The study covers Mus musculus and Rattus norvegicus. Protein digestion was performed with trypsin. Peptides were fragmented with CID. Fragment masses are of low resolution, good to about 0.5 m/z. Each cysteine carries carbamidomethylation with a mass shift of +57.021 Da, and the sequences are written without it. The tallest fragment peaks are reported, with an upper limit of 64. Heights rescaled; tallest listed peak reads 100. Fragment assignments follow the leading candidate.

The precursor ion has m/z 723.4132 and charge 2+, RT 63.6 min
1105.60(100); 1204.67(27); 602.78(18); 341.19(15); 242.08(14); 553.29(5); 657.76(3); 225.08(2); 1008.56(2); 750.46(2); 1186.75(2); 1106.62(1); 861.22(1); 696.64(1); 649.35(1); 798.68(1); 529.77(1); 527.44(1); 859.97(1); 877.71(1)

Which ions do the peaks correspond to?
649.35: y5, 1105.60: y9, 553.29: y9(2+), 1204.67: y10, 602.78: y10(2+), 242.08: b2, 341.19: b3, 657.76: y11-H2O(2+), 225.08: b2-NH3, 1106.62: y9 isotope

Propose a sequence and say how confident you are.
1. IQVPEETYLILK, near certain

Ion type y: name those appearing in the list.
y5, y9 and y10.

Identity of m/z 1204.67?
The ion observed at m/z 1204.67 is y10. It represents the last 10 residues (VPEETYLILK), charge 1+.